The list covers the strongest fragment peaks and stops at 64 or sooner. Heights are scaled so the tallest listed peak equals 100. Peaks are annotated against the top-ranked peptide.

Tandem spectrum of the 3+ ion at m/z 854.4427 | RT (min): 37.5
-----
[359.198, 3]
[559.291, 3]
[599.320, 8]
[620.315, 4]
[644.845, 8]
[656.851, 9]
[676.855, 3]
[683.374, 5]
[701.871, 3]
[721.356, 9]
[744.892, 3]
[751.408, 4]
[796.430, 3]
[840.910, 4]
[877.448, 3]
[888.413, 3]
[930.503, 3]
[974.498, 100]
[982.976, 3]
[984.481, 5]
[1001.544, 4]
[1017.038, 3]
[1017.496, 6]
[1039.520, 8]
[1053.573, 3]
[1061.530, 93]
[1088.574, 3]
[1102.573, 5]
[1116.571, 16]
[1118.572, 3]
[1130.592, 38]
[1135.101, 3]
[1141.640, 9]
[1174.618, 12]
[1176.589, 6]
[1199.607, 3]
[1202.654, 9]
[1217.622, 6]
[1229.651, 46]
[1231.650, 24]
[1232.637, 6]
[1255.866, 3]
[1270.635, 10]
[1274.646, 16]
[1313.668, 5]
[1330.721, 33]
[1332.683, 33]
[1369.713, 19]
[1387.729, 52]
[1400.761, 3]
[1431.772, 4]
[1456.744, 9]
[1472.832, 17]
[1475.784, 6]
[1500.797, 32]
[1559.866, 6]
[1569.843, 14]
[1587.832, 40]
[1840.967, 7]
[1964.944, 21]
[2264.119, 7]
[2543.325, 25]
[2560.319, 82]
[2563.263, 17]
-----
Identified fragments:
620.32 → y4
721.36 → y5
877.45 → y7
974.50 → y8
1061.53 → y9
1174.62 → y10
1231.65 → y11
1332.68 → y12
1431.77 → y13
930.50 → b8
1001.54 → b9
1130.59 → b10
1229.65 → b11
1330.72 → b12
1387.73 → b13
1500.80 → b14
1587.83 → b15
1840.97 → b18
1313.67 → b12-NH3
656.85 → b12-H2O^2+
1369.71 → b13-H2O
1569.84 → b15-H2O
1199.61 → b22-NH3^2+
Candidate: LPISRN(deam)TFAEVTGLSPGVTYYFK (0.80)
Observed mass: 2560.306 Da

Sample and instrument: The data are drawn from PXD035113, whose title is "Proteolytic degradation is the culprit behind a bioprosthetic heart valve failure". Sampled organism(s): Homo sapiens. The enzyme used for digestion was trypsin. Measured on maXis.